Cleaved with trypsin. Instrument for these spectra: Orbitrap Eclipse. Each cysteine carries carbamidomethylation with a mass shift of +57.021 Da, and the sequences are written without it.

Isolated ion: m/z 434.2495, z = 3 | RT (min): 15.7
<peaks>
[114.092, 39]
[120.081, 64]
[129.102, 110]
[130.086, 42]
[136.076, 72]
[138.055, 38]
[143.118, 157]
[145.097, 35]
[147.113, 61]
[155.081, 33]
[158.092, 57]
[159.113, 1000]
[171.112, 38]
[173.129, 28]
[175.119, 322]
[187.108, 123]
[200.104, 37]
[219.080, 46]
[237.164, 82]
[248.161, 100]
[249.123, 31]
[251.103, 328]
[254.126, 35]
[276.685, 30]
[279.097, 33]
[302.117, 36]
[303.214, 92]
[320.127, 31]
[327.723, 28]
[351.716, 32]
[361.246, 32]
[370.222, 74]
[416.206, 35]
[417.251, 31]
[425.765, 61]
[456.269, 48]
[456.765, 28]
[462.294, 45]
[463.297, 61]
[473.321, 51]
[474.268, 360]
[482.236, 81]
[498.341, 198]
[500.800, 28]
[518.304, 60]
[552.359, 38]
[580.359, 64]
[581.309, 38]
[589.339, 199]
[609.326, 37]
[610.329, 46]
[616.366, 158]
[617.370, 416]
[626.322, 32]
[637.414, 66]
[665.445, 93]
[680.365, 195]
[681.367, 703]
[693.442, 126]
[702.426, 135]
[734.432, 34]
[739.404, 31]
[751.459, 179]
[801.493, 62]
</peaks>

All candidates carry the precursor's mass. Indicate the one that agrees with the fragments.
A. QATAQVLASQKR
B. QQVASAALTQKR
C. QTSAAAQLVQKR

QATAQVLASQKR, candidate A. How many b and y ions does each candidate match? 9 for A, 2 for B and 2 for C.

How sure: 99%
Peak identities:
ion	m/z
y(1)-NH3	158.09
y(1)	175.12
b(2)	200.10
y(2)	303.21
y(6)^2	351.72
y(8)-H2O^2	456.27
y(8)-NH3^2	456.77
b(5)-H2O	482.24
y(9)^2	500.80
y(4)	518.30
b(6)-H2O	581.31
y(5)	589.34
y(6)	702.43
y(7)	801.49
Another precursor seems to contribute: SVAM(ox)TITK, 2+, precursor 433.74. Ions: y(1) 147.11, b(2) 187.11, y(2) 248.16, y(3) 361.25, y(4) 462.29, y(5) 609.33, y(6) 680.37